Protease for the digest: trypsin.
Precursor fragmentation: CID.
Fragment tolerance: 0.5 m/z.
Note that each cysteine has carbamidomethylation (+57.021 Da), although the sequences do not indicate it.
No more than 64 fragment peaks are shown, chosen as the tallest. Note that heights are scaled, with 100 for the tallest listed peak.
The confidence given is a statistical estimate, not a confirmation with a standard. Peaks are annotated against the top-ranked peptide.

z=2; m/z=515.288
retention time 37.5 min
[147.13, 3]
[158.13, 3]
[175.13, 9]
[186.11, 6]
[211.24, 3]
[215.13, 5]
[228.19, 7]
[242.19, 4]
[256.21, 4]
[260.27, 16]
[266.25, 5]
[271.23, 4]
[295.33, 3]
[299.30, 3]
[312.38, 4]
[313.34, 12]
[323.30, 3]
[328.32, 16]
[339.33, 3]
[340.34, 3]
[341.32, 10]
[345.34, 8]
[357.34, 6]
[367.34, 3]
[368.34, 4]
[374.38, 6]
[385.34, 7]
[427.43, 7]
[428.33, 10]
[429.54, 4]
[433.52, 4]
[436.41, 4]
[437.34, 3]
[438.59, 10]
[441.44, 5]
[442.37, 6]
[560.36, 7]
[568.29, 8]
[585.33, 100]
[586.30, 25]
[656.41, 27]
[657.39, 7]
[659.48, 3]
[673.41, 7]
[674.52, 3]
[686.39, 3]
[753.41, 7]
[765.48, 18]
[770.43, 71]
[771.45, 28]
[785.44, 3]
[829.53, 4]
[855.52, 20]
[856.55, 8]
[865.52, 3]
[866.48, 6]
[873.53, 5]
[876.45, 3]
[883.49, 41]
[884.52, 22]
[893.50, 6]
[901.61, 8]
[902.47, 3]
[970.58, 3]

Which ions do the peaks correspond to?
* 147.13 = y1 +K
* 260.27 = y2 +L
* 374.38 = y3 +N
* 560.36 = y5 +DA
* 873.53 = y8 +ALE
* 228.19 = b2 +RA
* 341.32 = b3 +L
* 585.33 = b5 +ED
* 656.41 = b6 +A
* 770.43 = b7 +N
* 883.49 = b8 +L
* 242.19 = y2-H2O
* 357.34 = y3-NH3
* 785.44 = y7-NH3
* 211.24 = b2-NH3
* 323.30 = b3-H2O
* 568.29 = b5-NH3
* 753.41 = b7-NH3
* 865.52 = b8-H2O
* 866.48 = b8-NH3
* 313.34 = a3
* 428.33 = y4-NH3 or y8-H2O++
* 855.52 = y8-H2O or a8
* 586.30 = b5 isotope
* 657.39 = b6 isotope
* 771.45 = b7 isotope
* 884.52 = b8 isotope

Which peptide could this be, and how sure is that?
1) RALEDANLK 99%

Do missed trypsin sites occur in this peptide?
1 found, after R1.

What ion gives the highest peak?
The annotation at m/z 585.33 is b5, which stands for the first 5 residues (RALED), charge 1+.